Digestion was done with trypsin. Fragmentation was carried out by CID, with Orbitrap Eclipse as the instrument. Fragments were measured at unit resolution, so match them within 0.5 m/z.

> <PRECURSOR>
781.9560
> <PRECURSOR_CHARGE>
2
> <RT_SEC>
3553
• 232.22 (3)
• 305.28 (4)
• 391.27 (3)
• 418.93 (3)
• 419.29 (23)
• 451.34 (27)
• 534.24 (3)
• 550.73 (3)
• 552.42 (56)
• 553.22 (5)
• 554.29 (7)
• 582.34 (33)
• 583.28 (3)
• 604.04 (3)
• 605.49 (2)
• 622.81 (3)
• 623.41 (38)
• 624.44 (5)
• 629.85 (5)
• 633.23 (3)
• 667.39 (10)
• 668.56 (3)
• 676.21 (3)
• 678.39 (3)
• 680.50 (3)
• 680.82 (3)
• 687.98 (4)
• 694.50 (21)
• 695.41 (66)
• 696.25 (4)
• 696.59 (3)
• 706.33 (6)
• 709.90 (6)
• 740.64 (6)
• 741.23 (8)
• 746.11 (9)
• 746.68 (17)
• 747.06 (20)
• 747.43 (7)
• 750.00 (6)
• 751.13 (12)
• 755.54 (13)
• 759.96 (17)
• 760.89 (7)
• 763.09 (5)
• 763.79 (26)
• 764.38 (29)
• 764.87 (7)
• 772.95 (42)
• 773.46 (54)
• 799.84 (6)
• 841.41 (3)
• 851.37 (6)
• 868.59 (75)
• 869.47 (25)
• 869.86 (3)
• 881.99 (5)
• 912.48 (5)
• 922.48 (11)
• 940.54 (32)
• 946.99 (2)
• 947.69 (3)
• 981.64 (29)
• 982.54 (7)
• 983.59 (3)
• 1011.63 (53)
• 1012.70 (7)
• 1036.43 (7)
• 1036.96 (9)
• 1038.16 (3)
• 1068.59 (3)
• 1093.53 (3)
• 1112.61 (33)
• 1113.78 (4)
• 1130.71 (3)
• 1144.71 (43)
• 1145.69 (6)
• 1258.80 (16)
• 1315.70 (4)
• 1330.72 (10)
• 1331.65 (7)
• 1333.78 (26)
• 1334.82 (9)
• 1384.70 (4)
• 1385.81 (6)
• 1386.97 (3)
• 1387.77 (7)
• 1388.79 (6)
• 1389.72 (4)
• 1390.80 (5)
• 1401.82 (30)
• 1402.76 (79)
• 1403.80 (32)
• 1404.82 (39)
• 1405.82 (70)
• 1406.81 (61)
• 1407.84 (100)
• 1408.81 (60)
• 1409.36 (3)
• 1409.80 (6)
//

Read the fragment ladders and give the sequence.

The precursor ion at m/z 781.9560 carries charge 2+, so its neutral mass is 1561.897 Da.

Here is the y series, read from the C-terminus and starting from water plus a proton (19.018):
y1 451.34: +432.32 = K(+304.21)
y2 552.42: +101.08 = T
y3 623.41: +70.99 = A
y4 694.50: +71.09 = A
y6 868.59: +174.09 = a gap consistent with S + S
y7 981.64: +113.05 = L/I
y8 1144.71: +163.07 = Y
Last y ion to whole peptide (MH+): 418.19 = N with the terminal +304.21

b ladder from the N-terminus, baseline proton = 1.007:
b1 419.29: +418.28 = N with the terminal +304.21
b2 582.34: +163.05 = Y
b3 695.41: +113.07 = L/I
b ion 940.54: +245.13 = tentatively M + N, order unknown
b ion 1011.63: +71.09 = A
b ion 1112.61: +100.98 = T
From the final b ion to the full peptide (MH+, water subtracted): 432.28 = K(+304.21)

Putting the steps together: (tmtpro)-NYL{174.09}AATK(tmtpro). This is not a full sequence. L is written for L/I.

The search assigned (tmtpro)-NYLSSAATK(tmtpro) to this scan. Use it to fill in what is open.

174.09 Da is SS, whose residues add up to 174.064.
Peptide mass: 1561.896 Da (calculated).

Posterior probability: 0.99
Assigned peaks: 419.29 -> b1, 451.34 -> y1, 552.42 -> y2, 553.22 -> y2 isotope, 554.29 -> a2, 582.34 -> b2, 583.28 -> b2 isotope, 605.49 -> y3-H2O, 623.41 -> y3, 624.44 -> y3 isotope, 667.39 -> a3, 678.39 -> b3-NH3, 694.50 -> y4, 695.41 -> b3, 696.25 -> b3 isotope, 764.38 -> b4-H2O or y5-NH3, 772.95 -> parent-H2O++, 868.59 -> y6, 922.48 -> b6-H2O, 940.54 -> b6, 981.64 -> y7, 982.54 -> y7 isotope, 1011.63 -> b7, 1012.70 -> b7 isotope, 1112.61 -> b8, 1113.78 -> b8 isotope, 1144.71 -> y8, 1145.69 -> y8 isotope